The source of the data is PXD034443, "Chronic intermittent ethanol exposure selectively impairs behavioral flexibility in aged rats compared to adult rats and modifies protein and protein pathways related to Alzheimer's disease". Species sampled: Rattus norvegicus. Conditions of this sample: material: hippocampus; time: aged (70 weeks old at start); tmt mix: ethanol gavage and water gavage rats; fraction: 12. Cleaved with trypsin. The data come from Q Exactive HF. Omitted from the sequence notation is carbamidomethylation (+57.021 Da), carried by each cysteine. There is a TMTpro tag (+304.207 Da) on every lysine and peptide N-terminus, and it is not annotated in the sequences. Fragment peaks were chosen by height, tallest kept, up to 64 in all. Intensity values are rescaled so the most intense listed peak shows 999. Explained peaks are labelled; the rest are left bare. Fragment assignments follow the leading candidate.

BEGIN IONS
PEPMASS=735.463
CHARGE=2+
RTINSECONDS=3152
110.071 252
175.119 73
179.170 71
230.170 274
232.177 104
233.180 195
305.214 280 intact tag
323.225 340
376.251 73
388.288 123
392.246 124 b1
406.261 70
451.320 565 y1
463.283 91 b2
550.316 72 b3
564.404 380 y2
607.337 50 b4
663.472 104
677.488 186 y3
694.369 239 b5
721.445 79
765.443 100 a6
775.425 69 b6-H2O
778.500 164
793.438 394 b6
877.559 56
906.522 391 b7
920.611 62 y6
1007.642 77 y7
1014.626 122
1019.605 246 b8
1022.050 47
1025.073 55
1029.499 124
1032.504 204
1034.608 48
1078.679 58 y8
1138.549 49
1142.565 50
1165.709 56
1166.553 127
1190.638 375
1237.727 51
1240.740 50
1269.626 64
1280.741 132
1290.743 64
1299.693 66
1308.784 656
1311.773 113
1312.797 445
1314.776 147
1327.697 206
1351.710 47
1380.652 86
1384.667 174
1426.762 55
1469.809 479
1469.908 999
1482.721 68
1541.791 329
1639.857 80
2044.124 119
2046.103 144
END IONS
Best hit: SASGSVILK, very high
Modified residues: only the fixed ones
Chemical formula: C53[13C]14H118N12[15N]4O19
Calculated monoisotopic mass: 1468.9110 Da
Matched intensity: 30%
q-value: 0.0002
Stretches of unproven order: none